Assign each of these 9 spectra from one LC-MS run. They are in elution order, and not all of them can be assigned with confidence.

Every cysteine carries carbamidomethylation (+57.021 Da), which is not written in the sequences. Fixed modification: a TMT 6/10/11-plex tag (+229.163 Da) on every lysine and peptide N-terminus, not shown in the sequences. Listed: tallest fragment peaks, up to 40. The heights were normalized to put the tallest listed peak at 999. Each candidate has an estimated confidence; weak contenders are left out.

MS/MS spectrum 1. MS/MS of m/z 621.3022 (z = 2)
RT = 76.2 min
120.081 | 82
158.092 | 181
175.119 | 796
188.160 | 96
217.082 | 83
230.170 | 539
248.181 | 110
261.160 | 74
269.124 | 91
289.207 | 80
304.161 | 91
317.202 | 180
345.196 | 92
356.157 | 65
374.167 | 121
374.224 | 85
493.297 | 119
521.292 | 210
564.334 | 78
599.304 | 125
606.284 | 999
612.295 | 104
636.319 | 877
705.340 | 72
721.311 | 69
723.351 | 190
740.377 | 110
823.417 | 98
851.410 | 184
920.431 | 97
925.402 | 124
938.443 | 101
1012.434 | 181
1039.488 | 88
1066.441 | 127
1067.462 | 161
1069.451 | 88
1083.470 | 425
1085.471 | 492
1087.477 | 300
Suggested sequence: SGFDSQSER, 0.99
Mods: only the fixed ones | Intensity explained: 67% | Measured neutral mass: 1240.590 Da
Annotated peaks: 120.081 (imm. F) | 158.092 (y1-17) | 175.119 (y1) | 217.082 (int. SE) | 230.170 (intact tag) | 289.207 (a1) | 304.161 (y2) | 317.202 (b1) | 374.167 (y3-17) | 374.224 (b2) | 493.297 (a3) | 521.292 (b3) | 606.284 (y5) | 612.295 (parent-18(2+)) | 636.319 (b4) | 705.340 (b5-18) | 721.311 (y6) | 723.351 (b5) | 823.417 (a6) | 851.410 (b6) | 920.431 (b7-18) | 925.402 (y8) | 938.443 (b7)

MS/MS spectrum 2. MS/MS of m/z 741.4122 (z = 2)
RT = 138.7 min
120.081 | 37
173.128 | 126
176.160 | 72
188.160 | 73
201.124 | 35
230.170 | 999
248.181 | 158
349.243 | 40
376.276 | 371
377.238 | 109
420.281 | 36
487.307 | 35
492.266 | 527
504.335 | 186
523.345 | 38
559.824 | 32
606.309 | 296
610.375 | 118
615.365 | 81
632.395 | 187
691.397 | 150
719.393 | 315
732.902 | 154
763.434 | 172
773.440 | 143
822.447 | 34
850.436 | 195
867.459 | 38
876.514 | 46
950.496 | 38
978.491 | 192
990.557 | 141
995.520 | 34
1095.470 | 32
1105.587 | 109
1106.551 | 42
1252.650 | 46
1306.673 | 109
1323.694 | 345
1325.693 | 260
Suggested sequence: FDNLMQQK, 0.99
Mods: only the fixed ones | Intensity explained: 72% | Measured neutral mass: 1480.810 Da
Annotated peaks: 120.081 (imm. F) | 230.170 (intact tag) | 349.243 (a1) | 376.276 (y1) | 377.238 (b1) | 487.307 (y2-17) | 492.266 (b2) | 504.335 (y2) | 606.309 (b3) | 615.365 (y3-17) | 632.395 (y3) | 691.397 (a4) | 719.393 (b4) | 732.902 (parent-17(2+)) | 763.434 (y4) | 850.436 (b5) | 876.514 (y5) | 950.496 (a6) | 978.491 (b6) | 990.557 (y6) | 1105.587 (y7) | 1106.551 (b7)

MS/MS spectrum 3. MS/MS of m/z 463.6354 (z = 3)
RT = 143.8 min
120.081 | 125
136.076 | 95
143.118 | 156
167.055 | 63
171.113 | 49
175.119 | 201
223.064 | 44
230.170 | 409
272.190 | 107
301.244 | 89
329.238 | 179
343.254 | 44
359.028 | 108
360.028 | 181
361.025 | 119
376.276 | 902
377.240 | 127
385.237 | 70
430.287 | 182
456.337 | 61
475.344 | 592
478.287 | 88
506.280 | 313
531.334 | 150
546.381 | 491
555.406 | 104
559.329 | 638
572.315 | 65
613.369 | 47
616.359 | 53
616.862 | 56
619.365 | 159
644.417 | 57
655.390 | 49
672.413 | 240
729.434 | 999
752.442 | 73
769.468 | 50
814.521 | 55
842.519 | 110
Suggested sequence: VTELGLAVK with an M+1 precursor, 0.99
Mods: only the fixed ones | Intensity explained: 69% | Measured neutral mass: 1387.884 Da (M+1 peak)
Annotated peaks: 143.118 (int. LG-28) | 171.113 (int. LG) | 230.170 (intact tag) | 301.244 (a1) | 329.238 (b1) | 376.276 (y1) | 430.287 (b2) | 475.344 (y2) | 531.334 (a3) | 546.381 (y3) | 559.329 (b3) | 644.417 (a4) | 672.413 (b4) | 729.434 (b5) | 814.521 (a6) | 842.519 (b6)

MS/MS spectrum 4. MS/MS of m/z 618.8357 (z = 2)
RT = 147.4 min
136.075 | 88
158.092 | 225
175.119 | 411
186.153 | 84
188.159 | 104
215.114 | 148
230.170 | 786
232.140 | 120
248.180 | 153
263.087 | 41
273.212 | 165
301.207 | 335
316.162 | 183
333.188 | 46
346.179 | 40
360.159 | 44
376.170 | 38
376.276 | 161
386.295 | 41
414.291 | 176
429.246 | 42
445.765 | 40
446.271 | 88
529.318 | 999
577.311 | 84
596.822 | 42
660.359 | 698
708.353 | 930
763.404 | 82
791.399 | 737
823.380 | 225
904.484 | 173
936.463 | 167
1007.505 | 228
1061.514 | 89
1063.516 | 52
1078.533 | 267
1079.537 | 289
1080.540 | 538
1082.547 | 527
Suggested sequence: ALDMMLTGR, 0.99
Mods: only the fixed ones | Intensity explained: 73% | Measured neutral mass: 1235.657 Da
Annotated peaks: 158.092 (y1-17) | 175.119 (y1) | 215.114 (y2-17) | 230.170 (intact tag) | 232.140 (y2) | 263.087 (int. MM) | 273.212 (a1) | 301.207 (b1) | 316.162 (y3-17) | 333.188 (y3) | 346.179 (int. MLT) | 360.159 (int. LDM) | 376.170 (int. MML) | 386.295 (a2) | 414.291 (b2) | 429.246 (y4-17) | 446.271 (y4) | 529.318 (b3) | 577.311 (y5) | 660.359 (b4) | 708.353 (y6) | 763.404 (a5) | 791.399 (b5) | 823.380 (y7) | 904.484 (b6) | 936.463 (y8)

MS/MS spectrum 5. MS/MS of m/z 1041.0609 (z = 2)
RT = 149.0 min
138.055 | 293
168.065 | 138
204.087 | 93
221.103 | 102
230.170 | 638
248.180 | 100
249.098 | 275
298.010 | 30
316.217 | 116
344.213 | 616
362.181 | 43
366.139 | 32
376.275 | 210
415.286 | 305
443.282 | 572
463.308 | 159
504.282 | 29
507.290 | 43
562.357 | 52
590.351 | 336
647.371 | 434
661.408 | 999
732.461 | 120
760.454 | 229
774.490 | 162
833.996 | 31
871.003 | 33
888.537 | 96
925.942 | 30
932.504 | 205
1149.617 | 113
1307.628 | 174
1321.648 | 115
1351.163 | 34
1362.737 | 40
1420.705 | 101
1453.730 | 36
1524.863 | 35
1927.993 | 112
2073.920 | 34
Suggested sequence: NVFGIGDCTNLPTSK, 0.99
Mods: only the fixed ones | Intensity explained: 79% | Measured neutral mass: 2080.107 Da
Annotated peaks: 230.170 (intact tag) | 316.217 (a1) | 344.213 (b1) | 376.275 (y1) | 415.286 (a2) | 443.282 (b2) | 463.308 (y2) | 562.357 (a3) | 590.351 (b3) | 647.371 (b4) | 661.408 (y4) | 732.461 (a5) | 760.454 (b5) | 774.490 (y5) | 888.537 (y6) | 932.504 (b7) | 1149.617 (y8) | 1307.628 (b10) | 1321.648 (y10) | 1420.705 (b11)

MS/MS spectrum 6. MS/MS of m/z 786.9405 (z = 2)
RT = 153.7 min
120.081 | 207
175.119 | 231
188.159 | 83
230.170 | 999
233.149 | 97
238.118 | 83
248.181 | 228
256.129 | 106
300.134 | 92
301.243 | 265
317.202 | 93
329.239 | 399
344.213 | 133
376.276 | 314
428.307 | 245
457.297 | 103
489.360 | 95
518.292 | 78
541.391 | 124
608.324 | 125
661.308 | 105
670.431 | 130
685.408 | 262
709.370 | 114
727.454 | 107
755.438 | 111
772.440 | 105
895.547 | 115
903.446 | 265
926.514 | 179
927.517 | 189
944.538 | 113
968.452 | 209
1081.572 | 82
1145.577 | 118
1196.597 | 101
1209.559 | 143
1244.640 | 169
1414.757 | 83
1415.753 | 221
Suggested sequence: VVLEGPAP[Oxidation]WGFR, 0.45 / VVLEGPAPW[Oxidation]GFR, 0.30
Measured neutral mass: 1571.866 Da
Annotated peaks for the leading candidate: 120.081 (imm. F) | 175.119 (y1) | 230.170 (intact tag) | 301.243 (a1) | 329.239 (b1) | 428.307 (b2) | 541.391 (b3) | 661.308 (y5-17) | 670.431 (b4) | 727.454 (b5) | 895.547 (b7) | 903.446 (y8) | 1145.577 (y10) | 1244.640 (y11)

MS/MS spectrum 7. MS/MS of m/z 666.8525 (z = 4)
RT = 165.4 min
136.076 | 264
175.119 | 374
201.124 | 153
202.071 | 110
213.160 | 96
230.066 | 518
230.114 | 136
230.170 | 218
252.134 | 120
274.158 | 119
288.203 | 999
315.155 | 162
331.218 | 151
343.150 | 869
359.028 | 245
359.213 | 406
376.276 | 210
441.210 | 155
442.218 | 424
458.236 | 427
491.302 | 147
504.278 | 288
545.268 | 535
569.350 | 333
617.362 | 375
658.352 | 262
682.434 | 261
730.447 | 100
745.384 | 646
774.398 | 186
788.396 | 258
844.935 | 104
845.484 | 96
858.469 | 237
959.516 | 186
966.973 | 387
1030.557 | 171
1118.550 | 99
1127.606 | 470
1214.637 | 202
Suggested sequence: EPLIYESDRDGAIEDIITDLR with an M+2 precursor, 0.99
Mods: only the fixed ones | Intensity explained: 39% | Measured neutral mass: 2663.381 Da (M+2 peak)
Annotated peaks: 136.076 (imm. Y) | 175.119 (y1) | 230.170 (intact tag) | 288.203 (y2) | 331.218 (a1) | 359.213 (b1) | 504.278 (y4) | 569.350 (b3) | 617.362 (y5) | 682.434 (b4) | 730.447 (y6) | 788.396 (b12(2+)) | 844.935 (b13(2+)) | 966.973 (b15(2+))

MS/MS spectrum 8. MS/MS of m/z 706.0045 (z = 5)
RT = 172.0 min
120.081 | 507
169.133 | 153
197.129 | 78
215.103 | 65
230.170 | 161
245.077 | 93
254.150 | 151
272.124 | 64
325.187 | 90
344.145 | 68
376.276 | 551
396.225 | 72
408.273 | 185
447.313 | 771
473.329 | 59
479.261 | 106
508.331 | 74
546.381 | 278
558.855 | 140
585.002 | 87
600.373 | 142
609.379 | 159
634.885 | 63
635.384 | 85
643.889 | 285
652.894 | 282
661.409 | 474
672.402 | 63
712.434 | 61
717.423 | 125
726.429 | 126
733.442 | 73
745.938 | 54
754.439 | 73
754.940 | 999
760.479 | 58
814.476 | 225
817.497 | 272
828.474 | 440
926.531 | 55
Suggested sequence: KLDSLTTSFGFPVGAATLVDEVGVDVAK with an M+2 precursor, 0.99
Mods: only the fixed ones | Intensity explained: 89% | Measured neutral mass: 3524.986 Da (M+2 peak)
Annotated peaks: 120.081 (imm. F) | 169.133 (int. PV-28) | 197.129 (int. PV) | 215.103 (int. VD) | 230.170 (intact tag) | 245.077 (int. DE) | 254.150 (int. PVG) | 272.124 (int. GVD) | 325.187 (int. PVGA) | 344.145 (int. VDE) | 376.276 (y1) | 396.225 (int. PVGAA) | 408.273 (b3(2+)) | 447.313 (y2) | 508.331 (b5(2+)) | 546.381 (y3) | 558.855 (b6(2+)) | 600.373 (b7-18(2+)) | 609.379 (b7(2+)) | 643.889 (b8-18(2+)) | 652.894 (b8(2+)) | 661.409 (y4) | 717.423 (b9-18(2+)) | 726.429 (b9(2+)) | 745.938 (b10-18(2+)) | 754.940 (b10(2+)) | 760.479 (y5) | 817.497 (y6) | 828.474 (b11(2+)) | 926.531 (b13(2+))

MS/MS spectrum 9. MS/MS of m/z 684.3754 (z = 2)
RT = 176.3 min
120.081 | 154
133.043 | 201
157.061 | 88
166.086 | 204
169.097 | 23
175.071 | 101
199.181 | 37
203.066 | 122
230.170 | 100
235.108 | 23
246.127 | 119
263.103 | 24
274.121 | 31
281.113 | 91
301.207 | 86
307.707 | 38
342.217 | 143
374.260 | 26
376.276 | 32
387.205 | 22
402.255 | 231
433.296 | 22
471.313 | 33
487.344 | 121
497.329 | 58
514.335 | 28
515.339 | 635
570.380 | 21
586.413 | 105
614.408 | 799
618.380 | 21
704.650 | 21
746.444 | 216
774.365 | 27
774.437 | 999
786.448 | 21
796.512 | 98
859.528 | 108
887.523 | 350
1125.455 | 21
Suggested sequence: ATLVCLISDF, 0.99
Mods: only the fixed ones | Intensity explained: 88% | Measured neutral mass: 1366.736 Da
Annotated peaks: 120.081 (imm. F) | 133.043 (imm. C(cam)) | 166.086 (y1) | 175.071 (int. SD-28) | 203.066 (int. SD) | 230.170 (intact tag) | 246.127 (int. CL-28) | 263.103 (y2-18) | 274.121 (int. CL) | 281.113 (y2) | 301.207 (b1) | 374.260 (a2) | 387.205 (int. CLI) | 402.255 (b2) | 487.344 (a3) | 497.329 (b3-18) | 515.339 (b3) | 586.413 (a4) | 614.408 (b4) | 746.444 (a5) | 774.437 (b5) | 859.528 (a6) | 887.523 (b6)

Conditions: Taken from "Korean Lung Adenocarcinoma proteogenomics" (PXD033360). The analysed material came from Homo sapiens. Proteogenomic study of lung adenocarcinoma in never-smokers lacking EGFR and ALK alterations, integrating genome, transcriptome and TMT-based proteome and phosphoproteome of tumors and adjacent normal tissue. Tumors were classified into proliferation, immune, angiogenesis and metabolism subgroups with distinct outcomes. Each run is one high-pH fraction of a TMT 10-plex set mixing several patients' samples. Recorded for this sample: material: lung tissue; clinical group: never-smoker lung adenocarcinoma without EGFR or ALK alteration; extract: tryptic peptides, high-pH reversed-phase fraction, global proteome; fraction: 10. Digested with trypsin. Acquisition: HCD on Q Exactive.